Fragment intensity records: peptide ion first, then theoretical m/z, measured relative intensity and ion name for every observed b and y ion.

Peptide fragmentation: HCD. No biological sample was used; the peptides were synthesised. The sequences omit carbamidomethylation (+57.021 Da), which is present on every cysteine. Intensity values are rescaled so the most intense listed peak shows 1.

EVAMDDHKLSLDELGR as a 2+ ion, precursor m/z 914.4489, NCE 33
<pre>
175.119 ... 0.480 "y1";
229.118 ... 0.040 "b2";
232.140 ... 0.426 "y2";
300.155 ... 0.068 "b3";
345.224 ... 0.632 "y3";
474.267 ... 1.000 "y4";
546.223 ... 0.016 "b5";
589.294 ... 0.063 "y5";
1239.604 ... 0.063 "b11";
1354.631 ... 0.554 "b12";
1483.673 ... 0.145 "b13";
1653.779 ... 0.058 "b15"
</pre>

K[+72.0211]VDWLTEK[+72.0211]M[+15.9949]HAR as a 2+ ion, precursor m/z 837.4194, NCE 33
<pre>
175.119 ... 0.909 "y1";
246.156 ... 0.266 "y2";
300.192 ... 0.438 "b2";
383.215 ... 0.139 "y3";
415.219 ... 1.000 "b3";
480.732 ... 0.052 "y7++";
530.250 ... 0.194 "y4";
601.298 ... 0.155 "b4";
630.314 ... 0.063 "y9++";
687.827 ... 0.132 "y10++";
714.382 ... 0.080 "b5";
730.366 ... 0.181 "y5";
859.409 ... 0.205 "y6";
960.457 ... 0.930 "y7";
1073.541 ... 0.543 "y8";
1144.589 ... 0.039 "b8";
1259.620 ... 0.245 "y9";
1374.647 ... 0.607 "y10";
1428.683 ... 0.033 "b10";
1473.715 ... 0.056 "y11"
</pre>

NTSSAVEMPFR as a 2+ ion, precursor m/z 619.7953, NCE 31
<pre>
175.119 ... 1.000 "y1";
216.098 ... 0.679 "b2";
322.187 ... 0.020 "y2";
419.240 ... 0.394 "y3";
461.199 ... 0.056 "b5";
550.281 ... 0.334 "y4";
560.267 ... 0.007 "b6";
679.323 ... 0.596 "y5";
778.392 ... 0.458 "y6";
849.429 ... 0.242 "y7";
936.461 ... 0.465 "y8";
1023.493 ... 0.454 "y9"
</pre>

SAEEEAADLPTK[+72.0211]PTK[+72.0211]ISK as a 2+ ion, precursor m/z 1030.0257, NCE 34
<pre>
147.113 ... 0.071 "y1";
159.076 ... 0.216 "b2";
234.145 ... 0.147 "y2";
288.119 ... 0.124 "b3";
347.229 ... 0.107 "y3";
417.162 ... 0.094 "b4";
546.204 ... 0.152 "b5";
547.345 ... 0.104 "y4";
617.241 ... 0.107 "b6";
688.278 ... 0.072 "b7";
745.445 ... 0.910 "y6";
916.389 ... 0.078 "b9";
945.562 ... 0.088 "y7";
1143.662 ... 1.000 "y9";
1256.746 ... 0.186 "y10";
1371.773 ... 0.181 "y11";
1442.810 ... 0.139 "y12";
1513.847 ... 0.106 "y13"
</pre>

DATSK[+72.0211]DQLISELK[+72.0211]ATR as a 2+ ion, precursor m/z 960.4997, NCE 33
<pre>
175.119 ... 0.424 "y1";
187.071 ... 0.177 "b2";
276.167 ... 0.149 "y2";
288.119 ... 0.093 "b3";
347.204 ... 0.299 "y3";
547.320 ... 0.145 "y4";
575.267 ... 0.156 "b5";
660.404 ... 0.252 "y5";
789.446 ... 0.244 "y6";
818.353 ... 0.052 "b7";
876.479 ... 1.000 "y7";
931.437 ... 0.081 "b8";
989.563 ... 0.679 "y8";
1102.647 ... 0.419 "y9";
1230.705 ... 0.149 "y10";
1345.732 ... 0.597 "y11";
1545.848 ... 0.147 "y12"
</pre>

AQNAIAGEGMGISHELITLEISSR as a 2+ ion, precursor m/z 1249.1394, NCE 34
<pre>
175.119 ... 0.307 "y1";
200.103 ... 0.479 "b2";
314.146 ... 0.776 "b3";
349.183 ... 0.243 "y3";
385.183 ... 1.000 "b4";
462.267 ... 0.304 "y4";
498.267 ... 0.134 "b5";
591.310 ... 0.205 "y5";
704.394 ... 0.290 "y6";
805.441 ... 0.610 "y7";
918.525 ... 0.395 "y8";
1031.609 ... 0.456 "y9";
1160.652 ... 0.254 "y10";
1297.711 ... 0.252 "y11";
1384.743 ... 0.810 "y12";
1554.849 ... 0.341 "y14";
1685.889 ... 0.208 "y15";
1742.911 ... 0.395 "y16";
1928.975 ... 0.453 "y18"
</pre>

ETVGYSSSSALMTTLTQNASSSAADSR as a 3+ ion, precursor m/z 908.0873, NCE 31
<pre>
175.119 ... 0.511 "y1";
231.098 ... 0.269 "b2";
262.151 ... 0.984 "y2";
330.166 ... 0.223 "b3";
347.162 ... 0.024 "y7++";
377.178 ... 0.402 "y3";
387.187 ... 0.229 "b4";
426.196 ... 0.028 "y9++";
448.215 ... 0.274 "y4";
483.218 ... 0.046 "y10++";
519.252 ... 0.210 "y5";
547.247 ... 0.071 "y11++";
550.251 ... 0.159 "b5";
606.284 ... 0.500 "y6";
637.283 ... 0.053 "b6";
654.313 ... 0.006 "y13++";
693.316 ... 0.618 "y7";
704.837 ... 0.037 "y14++";
724.315 ... 0.013 "b7";
755.361 ... 0.046 "y15++";
780.348 ... 0.779 "y8";
811.347 ... 0.030 "b8";
851.385 ... 0.788 "y9";
898.379 ... 0.011 "b9";
912.941 ... 0.050 "y18++";
956.457 ... 0.044 "y19++";
965.428 ... 1.000 "y10";
969.416 ... 0.159 "b10";
1082.500 ... 0.220 "b11";
1087.005 ... 0.102 "y22++";
1093.487 ... 0.642 "y11";
1168.537 ... 0.025 "y23++";
1194.535 ... 0.547 "y12";
1213.541 ... 0.016 "b12";
1307.619 ... 0.105 "y13";
1314.588 ... 0.049 "b13";
1408.666 ... 0.088 "y14";
1509.714 ... 0.145 "y15"
</pre>

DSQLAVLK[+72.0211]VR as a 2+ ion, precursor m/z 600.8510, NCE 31
<pre>
175.119 ... 0.652 "y1";
203.066 ... 0.063 "b2";
274.187 ... 0.138 "y2";
331.125 ... 0.381 "b3";
444.209 ... 0.185 "b4";
474.303 ... 0.329 "y3";
515.246 ... 0.103 "b5";
587.388 ... 0.587 "y4";
614.314 ... 0.026 "b6";
686.456 ... 0.484 "y5";
727.398 ... 0.019 "b7";
757.493 ... 1.000 "y6";
870.577 ... 0.382 "y7";
927.515 ... 0.010 "b8";
998.636 ... 0.019 "y8";
1026.583 ... 0.002 "b9"
</pre>

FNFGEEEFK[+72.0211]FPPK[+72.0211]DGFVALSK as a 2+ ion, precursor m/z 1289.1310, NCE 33
<pre>
147.113 ... 0.136 "y1";
234.145 ... 0.074 "y2";
262.119 ... 0.147 "b2";
418.266 ... 0.096 "y4";
517.334 ... 0.051 "y5";
721.424 ... 0.121 "y7";
836.451 ... 0.091 "y8";
853.336 ... 0.057 "b7";
1133.620 ... 0.094 "y10";
1230.673 ... 1.000 "y11";
1377.741 ... 0.120 "y12"
</pre>